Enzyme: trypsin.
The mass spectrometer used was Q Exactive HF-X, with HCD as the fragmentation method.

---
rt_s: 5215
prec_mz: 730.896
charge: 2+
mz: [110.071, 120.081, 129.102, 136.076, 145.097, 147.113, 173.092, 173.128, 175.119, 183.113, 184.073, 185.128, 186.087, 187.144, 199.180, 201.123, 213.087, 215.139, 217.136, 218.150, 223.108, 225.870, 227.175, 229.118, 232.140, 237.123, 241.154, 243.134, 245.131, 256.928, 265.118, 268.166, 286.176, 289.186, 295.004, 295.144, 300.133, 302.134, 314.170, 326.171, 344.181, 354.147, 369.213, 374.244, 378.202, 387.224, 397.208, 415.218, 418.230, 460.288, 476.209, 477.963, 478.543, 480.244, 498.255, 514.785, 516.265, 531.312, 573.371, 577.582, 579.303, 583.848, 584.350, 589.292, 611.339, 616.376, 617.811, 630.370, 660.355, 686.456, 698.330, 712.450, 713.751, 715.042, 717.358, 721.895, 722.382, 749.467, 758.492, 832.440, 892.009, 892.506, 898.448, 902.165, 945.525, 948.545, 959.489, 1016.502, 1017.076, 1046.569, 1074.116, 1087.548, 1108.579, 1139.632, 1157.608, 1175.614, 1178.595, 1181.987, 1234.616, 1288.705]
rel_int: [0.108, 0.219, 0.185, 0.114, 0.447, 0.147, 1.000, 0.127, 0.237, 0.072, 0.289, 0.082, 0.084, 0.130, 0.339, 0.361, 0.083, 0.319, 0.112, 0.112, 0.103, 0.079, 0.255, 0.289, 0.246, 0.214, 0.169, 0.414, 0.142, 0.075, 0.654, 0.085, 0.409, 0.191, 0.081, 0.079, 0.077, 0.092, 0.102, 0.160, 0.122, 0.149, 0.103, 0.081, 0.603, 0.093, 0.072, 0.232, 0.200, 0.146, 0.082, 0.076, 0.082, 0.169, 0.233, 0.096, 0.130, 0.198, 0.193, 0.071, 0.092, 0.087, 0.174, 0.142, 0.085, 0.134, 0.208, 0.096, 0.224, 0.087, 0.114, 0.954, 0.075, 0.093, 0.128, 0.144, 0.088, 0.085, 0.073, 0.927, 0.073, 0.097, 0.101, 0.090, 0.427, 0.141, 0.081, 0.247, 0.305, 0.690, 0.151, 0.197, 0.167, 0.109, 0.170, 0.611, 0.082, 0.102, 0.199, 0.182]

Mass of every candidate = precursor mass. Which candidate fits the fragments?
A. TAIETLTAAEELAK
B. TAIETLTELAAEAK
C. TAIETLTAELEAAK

C, TAIETLTAELEAAK. Matched b and y ion counts: 12 for A, 12 for B and 15 for C.

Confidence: very high
Peak identities:
- 147.113: y1
- 218.150: y2
- 289.186: y3
- 418.230: y4
- 531.312: y5
- 660.355: y6
- 832.440: y8
- 945.525: y9
- 1046.569: y10
- 1175.614: y11
- 1288.705: y12
- 173.092: b2
- 286.176: b3
- 415.218: b4
- 516.265: b5
- 129.102: y1-H2O
- 201.123: y2-NH3
- 514.785: y10-H2O++
- 1157.608: y11-H2O
- 579.303: y11-H2O++
- 268.166: b3-H2O
- 397.208: b4-H2O
- 498.255: b5-H2O
- 611.339: b6-H2O
- 145.097: a2
- 387.224: a4
- 721.895: precursor-H2O++
- 722.382: precursor-NH3++
- 302.134: int TAE
- 314.170: int AIE
- 326.171: int IET-H2O
- 344.181: int IET